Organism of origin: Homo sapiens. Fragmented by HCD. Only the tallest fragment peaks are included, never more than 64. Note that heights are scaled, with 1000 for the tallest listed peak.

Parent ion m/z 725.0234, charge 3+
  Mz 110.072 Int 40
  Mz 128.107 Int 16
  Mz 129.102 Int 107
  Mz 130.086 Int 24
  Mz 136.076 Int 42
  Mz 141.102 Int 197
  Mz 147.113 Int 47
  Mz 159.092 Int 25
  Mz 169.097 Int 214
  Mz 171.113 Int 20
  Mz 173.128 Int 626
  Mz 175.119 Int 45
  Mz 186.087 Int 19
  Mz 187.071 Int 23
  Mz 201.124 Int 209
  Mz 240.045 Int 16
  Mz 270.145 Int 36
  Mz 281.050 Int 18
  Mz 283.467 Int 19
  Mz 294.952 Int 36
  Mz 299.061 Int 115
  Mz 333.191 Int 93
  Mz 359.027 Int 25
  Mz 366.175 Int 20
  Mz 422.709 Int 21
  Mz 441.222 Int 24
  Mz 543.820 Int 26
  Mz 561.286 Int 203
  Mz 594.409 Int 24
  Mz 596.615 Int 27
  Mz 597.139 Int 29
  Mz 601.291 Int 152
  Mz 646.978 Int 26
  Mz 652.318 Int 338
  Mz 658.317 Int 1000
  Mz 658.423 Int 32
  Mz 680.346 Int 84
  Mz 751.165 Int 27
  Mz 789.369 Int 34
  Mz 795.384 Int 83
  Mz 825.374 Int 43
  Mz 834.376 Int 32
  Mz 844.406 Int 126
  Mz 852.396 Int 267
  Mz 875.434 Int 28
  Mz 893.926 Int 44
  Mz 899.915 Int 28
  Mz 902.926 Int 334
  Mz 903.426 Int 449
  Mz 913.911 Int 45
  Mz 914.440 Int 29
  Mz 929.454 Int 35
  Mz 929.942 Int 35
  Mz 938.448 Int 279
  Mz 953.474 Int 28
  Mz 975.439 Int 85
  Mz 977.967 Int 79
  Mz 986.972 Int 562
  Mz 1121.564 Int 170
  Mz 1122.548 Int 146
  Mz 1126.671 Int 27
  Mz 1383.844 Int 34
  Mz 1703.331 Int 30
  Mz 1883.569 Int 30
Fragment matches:
y1 147.113
y2 333.191
y6 825.374
y7 953.474
y9 1121.564
y9^2 561.286
y11^2 680.346
y13^2 795.384
y14^2 852.396
y15^2 902.926
y16^2 938.448
y17^2 986.972
y17^3 658.317
b2 201.124
y1-H2O 129.102
y1-NH3 130.086
y15-H2O^2 893.926
y16-NH3^2 929.942
y17-H2O^2 977.967
a2 173.128
int(PA-CO) 141.102
int(PA) 169.097
int(PAT) 270.145
imm H 110.072
imm W 159.092
y15^2 isotope 903.426
Peptide candidates:
1. SLPATNTETHPAKDETFWK, probability 0.99
PTMs: none
Elemental formula: C97H145N25O32
Mass error: -0.2 ppm
Protein: Protein TESPA1 (TESPA1, A2RU30)
Protein positions: 415-433
Species: Homo sapiens
Precursor neutral mass: 2172.048 Da